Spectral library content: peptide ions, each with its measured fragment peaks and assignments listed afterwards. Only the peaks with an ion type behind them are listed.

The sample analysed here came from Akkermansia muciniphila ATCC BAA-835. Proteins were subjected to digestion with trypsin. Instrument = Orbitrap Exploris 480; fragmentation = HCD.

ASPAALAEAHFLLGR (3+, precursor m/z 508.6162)
110.071 <224> H immonium / 120.081 <315> F immonium / 131.081 <285> a2 / 141.102 <360> int PA-CO / 157.133 <111> int AL-CO / 159.076 <200> b2 /
169.097 <396> int PA / 175.119 <110> y1 / 185.128 <128> int AL / 232.140 <91> y2 / 240.134 <312> int PAA / 256.166 <128> int AAL /
345.224 <145> y3 / 353.220 <95> int PAAL / 371.721 <211> y6^2+ / 407.240 <189> y7^2+ / 455.926 <999> y13^3+ / 458.308 <275> y4 /
471.761 <96> y8^2+ / 563.821 <410> y10^2+ / 599.340 <812> y11^2+ / 605.376 <563> y5 / 634.859 <738> y12^2+ / 683.384 <240> y13^2+ /
742.436 <358> y6 / 813.474 <319> y7 / 942.515 <310> y8 / 1013.551 <455> y9 / 1126.635 <112> y10
Confidence: secure

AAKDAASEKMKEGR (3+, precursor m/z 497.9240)
115.087 <211> a2 / 143.082 <133> b2 / 175.119 <84> y1 / 232.140 <161> y2 / 361.184 <86> y3 / 374.710 <136> y6^2+ /
386.203 <92> b4 / 450.564 <305> y12^3+ / 474.244 <257> y13^3+ / 482.747 <178> y8^2+ / 489.277 <279> y4 / 492.244 <615> prec-NH3^3+ /
518.270 <226> y9^2+ / 553.783 <429> y10^2+ / 602.290 <157> y11-H2O^2+ / 611.297 <999> y11^2+ / 620.318 <373> y5 / 675.345 <489> y12^2+ /
710.863 <146> y13^2+ / 744.351 <93> b8 / 748.409 <126> y6 / 1035.526 <91> y9
Confidence: secure